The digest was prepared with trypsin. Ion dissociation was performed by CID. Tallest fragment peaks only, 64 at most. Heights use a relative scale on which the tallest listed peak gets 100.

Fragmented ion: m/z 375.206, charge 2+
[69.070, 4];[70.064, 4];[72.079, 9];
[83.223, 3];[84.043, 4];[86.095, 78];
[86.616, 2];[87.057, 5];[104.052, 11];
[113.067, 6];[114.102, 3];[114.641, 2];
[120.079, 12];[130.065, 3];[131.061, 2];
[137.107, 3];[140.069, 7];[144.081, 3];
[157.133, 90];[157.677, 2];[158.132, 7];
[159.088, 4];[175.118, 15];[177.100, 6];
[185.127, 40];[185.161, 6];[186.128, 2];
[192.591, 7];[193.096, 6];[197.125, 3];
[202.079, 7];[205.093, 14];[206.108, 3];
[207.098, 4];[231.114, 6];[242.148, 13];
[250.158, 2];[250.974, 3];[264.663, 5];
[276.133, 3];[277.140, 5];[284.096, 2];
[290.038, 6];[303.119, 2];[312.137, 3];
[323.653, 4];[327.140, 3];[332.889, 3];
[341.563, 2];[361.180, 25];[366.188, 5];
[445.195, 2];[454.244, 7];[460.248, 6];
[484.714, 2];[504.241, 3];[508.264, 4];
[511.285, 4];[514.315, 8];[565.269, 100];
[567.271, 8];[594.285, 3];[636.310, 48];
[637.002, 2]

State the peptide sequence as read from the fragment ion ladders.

Charge 2+ and m/z 375.206 put the neutral mass of the precursor at 748.397 Da.

Beginning at water plus a proton (19.018), read the y ions from the C-terminus:
y1 175.118: +156.100 = R
y 361.180: +186.062 = tentatively W, or A + D, or E + G, order unknown
y 565.269: +204.089 = tentatively F + G, order unknown
y 636.310: +71.041 = A
Delta mass, final y ion to intact peptide (MH+): 113.09 = L/I

b series, N-terminal residue first, counted from a proton (1.007):
b2 185.127: +184.120 = tentatively A + L/I, order unknown
b3 242.148: +57.021 = G
b5 460.248: +218.100 = tentatively A + F, order unknown
Subtracting water and the last b ion from MH+: 271.15 = tentatively D + R, order unknown

Across the two ladders, b 242.148 to the complement of y 361.180: 147.08 = F
Across the two ladders, b 460.248 to the complement of y 361.180: 71.02 = A
Across the two ladders, b 460.248 to the complement of y 175.118: 115.05 = D

The peptide in the match is LAGFADR, at 748.387 Da by calculation. The masses do not tell L from I, so that choice is not read from the ladders.

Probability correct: 90%
Assigned peaks: {"imm L/I": 86.095, "imm F": 120.079, "a2": 157.133, "y1": 175.118, "b2": 185.127, "b2 M+1": 186.128, "b3": 242.148, "int. AGF": 276.133, "y3": 361.180, "precursor-H2O^2+": 366.188, "b5": 460.248, "y5": 565.269, "y6": 636.310}